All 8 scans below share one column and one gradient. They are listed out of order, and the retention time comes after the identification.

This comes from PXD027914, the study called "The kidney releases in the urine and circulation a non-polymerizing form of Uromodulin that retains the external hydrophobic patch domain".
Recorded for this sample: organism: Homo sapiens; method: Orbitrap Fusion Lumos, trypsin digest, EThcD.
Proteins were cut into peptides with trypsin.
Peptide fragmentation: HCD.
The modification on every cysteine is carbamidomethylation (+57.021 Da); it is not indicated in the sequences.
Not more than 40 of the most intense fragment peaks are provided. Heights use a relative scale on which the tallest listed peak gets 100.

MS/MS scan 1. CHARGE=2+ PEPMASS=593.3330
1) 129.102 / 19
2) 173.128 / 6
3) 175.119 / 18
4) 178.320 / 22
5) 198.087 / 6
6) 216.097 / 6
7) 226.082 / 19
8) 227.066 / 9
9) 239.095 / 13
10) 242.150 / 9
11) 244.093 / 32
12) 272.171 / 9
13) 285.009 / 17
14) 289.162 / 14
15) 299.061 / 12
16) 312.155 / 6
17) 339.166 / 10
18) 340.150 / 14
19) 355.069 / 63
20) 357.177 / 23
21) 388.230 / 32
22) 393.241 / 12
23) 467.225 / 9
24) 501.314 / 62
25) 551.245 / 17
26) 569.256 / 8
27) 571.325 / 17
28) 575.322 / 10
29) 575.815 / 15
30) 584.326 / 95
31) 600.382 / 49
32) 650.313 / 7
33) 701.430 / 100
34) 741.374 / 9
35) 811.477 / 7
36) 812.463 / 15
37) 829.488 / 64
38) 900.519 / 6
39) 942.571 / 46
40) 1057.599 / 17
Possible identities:
#1 QDLQTVIVNR - 99%
Interpreted peaks:
y1: 175.119
a2: 216.097
b2-H2O: 226.082
b2-NH3: 227.066
internal-LQ: 242.150
b2: 244.093
y2: 289.162
b3-H2O: 339.166
b3-NH3: 340.150
b3: 357.177
y3: 388.230
b4-H2O: 467.225
y4: 501.314
b5-NH3: 569.256
prec-H2O(2+): 584.326
y5: 600.382
y6: 701.430
y7-H2O: 811.477
y7-NH3: 812.463
y7: 829.488
y8: 942.571
y9: 1057.599
Retention time: 53.8 min

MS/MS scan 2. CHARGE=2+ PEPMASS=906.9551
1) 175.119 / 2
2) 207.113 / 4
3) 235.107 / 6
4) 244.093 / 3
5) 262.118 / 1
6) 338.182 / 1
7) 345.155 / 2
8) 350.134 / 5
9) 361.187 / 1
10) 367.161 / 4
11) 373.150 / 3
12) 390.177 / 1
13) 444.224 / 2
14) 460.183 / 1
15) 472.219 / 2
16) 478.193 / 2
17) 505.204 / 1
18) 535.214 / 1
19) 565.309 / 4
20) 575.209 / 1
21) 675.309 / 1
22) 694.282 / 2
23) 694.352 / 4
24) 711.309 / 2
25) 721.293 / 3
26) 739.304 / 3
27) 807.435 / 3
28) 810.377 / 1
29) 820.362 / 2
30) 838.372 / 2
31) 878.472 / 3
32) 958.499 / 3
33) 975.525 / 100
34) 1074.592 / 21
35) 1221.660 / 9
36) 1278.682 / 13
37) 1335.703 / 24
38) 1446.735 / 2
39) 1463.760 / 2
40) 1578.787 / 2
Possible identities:
#1 YADQGGFVPALENLYR - 90%
Interpreted peaks:
y1: 175.119
a2: 207.113
b2: 235.107
internal-DQ: 244.093
internal-GGF: 262.118
y2: 338.182
b3: 350.134
internal-GGFV: 361.187
internal-QGGF: 390.177
b4-H2O: 460.183
b4: 478.193
b5: 535.214
y4: 565.309
b6-NH3: 575.209
y5: 694.352
a7: 711.309
b7-H2O: 721.293
b7: 739.304
y6: 807.435
a8: 810.377
b8-H2O: 820.362
b8: 838.372
y7: 878.472
y8-NH3: 958.499
y8: 975.525
y9: 1074.592
y10: 1221.660
y11: 1278.682
y12: 1335.703
y13-NH3: 1446.735
y13: 1463.760
y14: 1578.787
Retention time: 124.6 min

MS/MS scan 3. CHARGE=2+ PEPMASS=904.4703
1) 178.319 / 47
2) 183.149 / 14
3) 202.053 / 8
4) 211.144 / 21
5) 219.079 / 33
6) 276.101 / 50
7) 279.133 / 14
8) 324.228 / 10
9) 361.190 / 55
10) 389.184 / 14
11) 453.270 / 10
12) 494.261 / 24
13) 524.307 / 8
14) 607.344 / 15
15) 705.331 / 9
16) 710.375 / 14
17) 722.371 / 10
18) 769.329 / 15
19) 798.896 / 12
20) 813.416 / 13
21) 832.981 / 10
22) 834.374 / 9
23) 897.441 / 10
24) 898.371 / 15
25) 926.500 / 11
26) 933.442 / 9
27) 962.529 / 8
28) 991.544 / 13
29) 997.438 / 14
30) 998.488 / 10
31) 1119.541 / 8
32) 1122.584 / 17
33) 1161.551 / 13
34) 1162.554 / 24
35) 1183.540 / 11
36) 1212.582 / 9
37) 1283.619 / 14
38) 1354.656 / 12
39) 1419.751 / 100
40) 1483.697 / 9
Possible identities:
#1 AM[Oxidation]GIPTVMGLVDLPYSK - 99%
Interpreted peaks:
internal-IP-CO: 183.149
internal-IP: 211.144
b2: 219.079
b3: 276.101
a4: 361.190
b4: 389.184
y4: 494.261
y5: 607.344
y13(2+): 710.375
y6: 722.371
y9: 991.544
y10: 1122.584
y13: 1419.751
Retention time: 140.4 min

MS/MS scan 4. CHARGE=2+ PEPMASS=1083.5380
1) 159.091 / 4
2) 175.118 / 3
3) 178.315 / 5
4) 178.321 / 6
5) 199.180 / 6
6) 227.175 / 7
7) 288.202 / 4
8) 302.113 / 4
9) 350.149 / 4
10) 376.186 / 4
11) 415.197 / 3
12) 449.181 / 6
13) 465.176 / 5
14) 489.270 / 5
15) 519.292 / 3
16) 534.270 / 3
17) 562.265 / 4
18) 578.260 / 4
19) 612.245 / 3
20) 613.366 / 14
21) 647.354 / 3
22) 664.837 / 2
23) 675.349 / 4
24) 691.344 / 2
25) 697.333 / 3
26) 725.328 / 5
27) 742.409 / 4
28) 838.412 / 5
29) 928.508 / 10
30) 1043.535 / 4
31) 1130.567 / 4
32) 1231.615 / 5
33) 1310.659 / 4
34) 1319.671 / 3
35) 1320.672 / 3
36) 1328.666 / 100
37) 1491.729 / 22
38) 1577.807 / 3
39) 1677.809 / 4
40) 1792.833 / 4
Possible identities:
#1 ILFDWYPTSDSVEPVELR - 99%
Interpreted peaks:
immonium W: 159.091
y1: 175.118
a2: 199.180
b2: 227.175
y2: 288.202
internal-DW: 302.113
internal-WY: 350.149
internal-LFD: 376.186
internal-FDW: 449.181
internal-DWY: 465.176
b4: 489.270
internal-LFDW: 562.265
internal-FDWY: 612.245
y5: 613.366
a5: 647.354
y12(2+): 664.837
b5: 675.349
y6: 742.409
b6: 838.412
y8: 928.508
y9: 1043.535
y10: 1130.567
y11: 1231.615
y12-H2O: 1310.659
y12: 1328.666
y13: 1491.729
y14: 1677.809
y15: 1792.833
Retention time: 154.2 min

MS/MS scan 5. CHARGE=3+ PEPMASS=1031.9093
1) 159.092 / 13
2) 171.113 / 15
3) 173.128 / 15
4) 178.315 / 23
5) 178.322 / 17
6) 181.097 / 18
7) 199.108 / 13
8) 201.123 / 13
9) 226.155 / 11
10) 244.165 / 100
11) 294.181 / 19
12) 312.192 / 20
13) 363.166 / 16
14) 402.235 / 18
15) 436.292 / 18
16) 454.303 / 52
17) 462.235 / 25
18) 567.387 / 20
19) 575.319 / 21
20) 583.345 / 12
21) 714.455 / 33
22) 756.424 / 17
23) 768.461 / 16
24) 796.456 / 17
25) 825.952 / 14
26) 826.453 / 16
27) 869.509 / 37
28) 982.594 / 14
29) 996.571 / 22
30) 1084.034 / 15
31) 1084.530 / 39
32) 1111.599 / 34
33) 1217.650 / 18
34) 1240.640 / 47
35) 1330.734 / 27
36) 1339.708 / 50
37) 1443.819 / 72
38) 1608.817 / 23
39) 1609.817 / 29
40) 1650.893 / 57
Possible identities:
#1 FSQVITGKPTASLLPTIVEDSLNDLPIPK - 99%
Interpreted peaks:
internal-PT-CO: 171.113
internal-SL-CO: 173.128
internal-PT-H2O: 181.097
internal-PT: 199.108
internal-SL: 201.123
y2-H2O: 226.155
y2: 244.165
internal-LPT-H2O: 294.181
internal-LPT: 312.192
b3: 363.166
y4-H2O: 436.292
y4: 454.303
b4: 462.235
y5: 567.387
b5: 575.319
internal-PTASLL: 583.345
y7: 796.456
y15(2+): 825.952
y15(2+) M+1: 826.453
y9: 996.571
y10: 1111.599
b12: 1217.650
y11: 1240.640
b13: 1330.734
y12: 1339.708
b14: 1443.819
y15: 1650.893
Retention time: 165.4 min

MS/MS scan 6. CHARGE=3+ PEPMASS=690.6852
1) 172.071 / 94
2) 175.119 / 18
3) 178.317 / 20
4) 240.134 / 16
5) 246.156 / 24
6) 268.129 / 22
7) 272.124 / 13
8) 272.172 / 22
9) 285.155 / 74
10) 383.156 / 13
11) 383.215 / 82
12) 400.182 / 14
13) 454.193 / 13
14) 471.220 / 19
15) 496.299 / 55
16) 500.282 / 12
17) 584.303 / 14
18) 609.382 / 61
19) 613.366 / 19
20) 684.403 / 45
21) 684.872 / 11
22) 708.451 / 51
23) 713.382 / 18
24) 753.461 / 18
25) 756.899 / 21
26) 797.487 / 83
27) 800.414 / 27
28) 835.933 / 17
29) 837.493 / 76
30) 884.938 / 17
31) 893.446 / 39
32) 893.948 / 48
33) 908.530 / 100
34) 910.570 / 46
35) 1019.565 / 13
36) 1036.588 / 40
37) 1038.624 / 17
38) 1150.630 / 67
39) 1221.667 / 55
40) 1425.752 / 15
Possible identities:
#1 NGIDASSGFANQAEVLIHAR - 99%
Interpreted peaks:
b2: 172.071
y1: 175.119
y2: 246.156
b3-NH3: 268.129
b3: 285.155
b4-NH3: 383.156
y3: 383.215
b4: 400.182
b5-NH3: 454.193
b5: 471.220
y4: 496.299
y5: 609.382
y12(2+): 684.872
y6: 708.451
y13(2+): 713.382
y14(2+): 756.899
y15(2+): 800.414
y16(2+): 835.933
y7: 837.493
y17-NH3(2+): 884.938
y17(2+): 893.446
y17(2+) M+1: 893.948
y8: 908.530
y9-NH3: 1019.565
y9: 1036.588
y10: 1150.630
y11: 1221.667
y13: 1425.752
Retention time: 98.7 min

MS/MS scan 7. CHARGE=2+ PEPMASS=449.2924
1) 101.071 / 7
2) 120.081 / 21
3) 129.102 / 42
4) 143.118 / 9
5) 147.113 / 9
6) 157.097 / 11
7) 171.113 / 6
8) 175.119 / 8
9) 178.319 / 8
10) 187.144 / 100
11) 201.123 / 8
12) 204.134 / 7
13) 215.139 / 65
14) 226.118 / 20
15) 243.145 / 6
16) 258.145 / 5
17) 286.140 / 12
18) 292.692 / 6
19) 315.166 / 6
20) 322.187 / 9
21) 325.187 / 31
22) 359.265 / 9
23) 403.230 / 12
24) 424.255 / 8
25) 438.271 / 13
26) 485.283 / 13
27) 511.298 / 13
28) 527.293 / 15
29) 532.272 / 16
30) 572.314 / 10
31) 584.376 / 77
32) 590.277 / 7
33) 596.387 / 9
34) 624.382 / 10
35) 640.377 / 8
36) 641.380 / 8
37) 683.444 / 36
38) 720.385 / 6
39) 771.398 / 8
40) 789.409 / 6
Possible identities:
#1 TLVPQVLK - 85%
#2 TIVPQVLK - 10%
Interpreted peaks for the leading candidate:
immonium Q: 101.071
y1-H2O: 129.102
y1: 147.113
a2: 187.144
b2: 215.139
internal-PQ: 226.118
y5(2+): 292.692
internal-VPQ: 325.187
y3: 359.265
internal-VPQV: 424.255
internal-LVPQ: 438.271
y5: 584.376
y6: 683.444
Probable second peptide in the scan: RLPSGLFSPNVR, 3+, precursor 448.26. Ions: y1 175.119, y4 485.283, b5 511.298, y5 572.314, b6 624.382
Retention time: 59.8 min

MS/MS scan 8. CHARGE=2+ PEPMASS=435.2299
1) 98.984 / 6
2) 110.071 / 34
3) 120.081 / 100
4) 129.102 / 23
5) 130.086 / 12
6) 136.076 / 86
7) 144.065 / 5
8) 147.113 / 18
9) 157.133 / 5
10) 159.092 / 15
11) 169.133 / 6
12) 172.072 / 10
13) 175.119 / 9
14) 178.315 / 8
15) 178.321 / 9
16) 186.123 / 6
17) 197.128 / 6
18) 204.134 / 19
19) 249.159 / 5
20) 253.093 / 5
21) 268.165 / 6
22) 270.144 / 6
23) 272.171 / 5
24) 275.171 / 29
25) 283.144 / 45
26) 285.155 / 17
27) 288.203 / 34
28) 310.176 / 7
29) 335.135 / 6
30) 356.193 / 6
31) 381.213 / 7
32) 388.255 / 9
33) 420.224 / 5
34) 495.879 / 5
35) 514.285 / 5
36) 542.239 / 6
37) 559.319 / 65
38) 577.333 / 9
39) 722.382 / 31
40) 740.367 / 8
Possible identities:
#1 FYGNIAGK - 99%
Interpreted peaks:
immonium F: 120.081
y1-H2O: 129.102
y1-NH3: 130.086
immonium Y: 136.076
y1: 147.113
internal-GN: 172.072
y2-H2O: 186.123
y2: 204.134
y3: 275.171
a2: 283.144
internal-GNI: 285.155
internal-YGN: 335.135
internal-GNIA: 356.193
y4: 388.255
y6: 559.319
y7: 722.382
Retention time: 29.8 min